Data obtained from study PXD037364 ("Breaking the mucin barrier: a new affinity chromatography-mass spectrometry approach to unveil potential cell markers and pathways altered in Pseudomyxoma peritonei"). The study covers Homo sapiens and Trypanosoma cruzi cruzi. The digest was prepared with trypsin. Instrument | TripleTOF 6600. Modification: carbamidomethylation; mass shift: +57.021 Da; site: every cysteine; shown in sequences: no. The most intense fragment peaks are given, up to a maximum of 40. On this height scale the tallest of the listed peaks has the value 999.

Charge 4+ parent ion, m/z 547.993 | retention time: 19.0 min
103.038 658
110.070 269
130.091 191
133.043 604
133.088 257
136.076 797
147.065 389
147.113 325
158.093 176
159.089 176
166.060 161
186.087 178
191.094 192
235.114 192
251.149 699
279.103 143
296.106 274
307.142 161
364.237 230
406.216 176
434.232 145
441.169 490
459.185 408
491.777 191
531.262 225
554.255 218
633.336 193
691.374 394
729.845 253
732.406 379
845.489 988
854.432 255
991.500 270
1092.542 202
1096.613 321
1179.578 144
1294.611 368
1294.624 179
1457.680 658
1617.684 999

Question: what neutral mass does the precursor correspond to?
Result 2187.943 Da; calc: (m/z − 1.00728) × 4.

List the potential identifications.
{"NADGTICYDSTHYKETWK": 0.99}

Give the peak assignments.
110.070	imm(H)
133.043	imm(C(cam))
136.076	imm(Y)
147.113	y1
158.093	a2
159.089	imm(W)
186.087	b2
434.232	y3
441.169	b5-H2O
459.185	b5
554.255	b6-H2O
691.374	y5
854.432	y6
991.500	y7
1092.542	y8
1179.578	y9
1294.611	y10
1457.680	y11
1617.684	y12

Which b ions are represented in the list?
b2 and b5.